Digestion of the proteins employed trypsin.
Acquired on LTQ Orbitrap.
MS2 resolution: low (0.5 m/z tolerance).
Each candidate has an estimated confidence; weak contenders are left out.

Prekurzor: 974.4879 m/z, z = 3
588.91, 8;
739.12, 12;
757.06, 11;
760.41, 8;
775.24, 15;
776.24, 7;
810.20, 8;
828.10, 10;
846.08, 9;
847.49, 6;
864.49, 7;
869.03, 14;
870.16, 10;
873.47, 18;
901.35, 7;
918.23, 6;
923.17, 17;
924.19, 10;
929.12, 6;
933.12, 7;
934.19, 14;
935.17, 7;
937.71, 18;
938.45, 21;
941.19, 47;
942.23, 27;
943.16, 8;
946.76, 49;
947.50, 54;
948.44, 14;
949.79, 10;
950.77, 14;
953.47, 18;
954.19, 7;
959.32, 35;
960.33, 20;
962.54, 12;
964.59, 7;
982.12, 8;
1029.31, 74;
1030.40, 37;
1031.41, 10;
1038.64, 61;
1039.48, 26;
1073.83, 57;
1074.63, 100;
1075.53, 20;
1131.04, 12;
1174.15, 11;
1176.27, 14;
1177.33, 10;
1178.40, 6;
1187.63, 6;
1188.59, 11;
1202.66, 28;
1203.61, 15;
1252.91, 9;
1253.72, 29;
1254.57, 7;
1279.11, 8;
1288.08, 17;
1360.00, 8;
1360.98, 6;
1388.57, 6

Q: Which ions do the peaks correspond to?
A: y7 (760.41) | y10 +PGD (1029.31) | y11 +M(+15.99) (1176.27) | y11 2+ (588.91) | y16 2+ (869.03) | y18 2+ +PE (982.12) | y19 2+ +L (1038.64) | y20 2+ +A (1073.83) | y22 2+ +SI (1174.15) | y23 2+ +G (1202.66) | y24 2+ +T (1252.91) | y26 2+ +DV (1360.00) | b8 (775.24) | b9 +A (846.08) | b10 +L (959.32) | b17 2+ (873.47) | b18 2+ +M(+15.99) (946.76) | b25 2+ (1288.08) | b17-H2O 2+ (864.49) | b25-H2O 2+ (1279.11) | b10-H2O or y27 3+ (941.19) | b10 M+1 (960.33) | y10 M+1 (1030.40) | y11 M+1 (1177.33)

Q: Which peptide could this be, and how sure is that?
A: TTDVTGSIALPEGKEM(+15.99)VM(+15.99)PGDNVSITVK
ID confidence: secure

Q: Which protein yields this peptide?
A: Elongation factor Tu (tuf, A0A2N4TKI1, Ralstonia pickettii), residues 343 to 370.

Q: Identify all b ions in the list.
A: b8, b9, b10, b17, b18 and b25.

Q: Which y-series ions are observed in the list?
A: y7, y10, y11, y16, y18, y19, y20, y22, y23, y24 and y26.

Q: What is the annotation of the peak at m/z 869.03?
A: At m/z 869.03 the ion is y16 2+, which denotes the last 16 residues (GKEMVMPGDNVSITVK), charge 2+.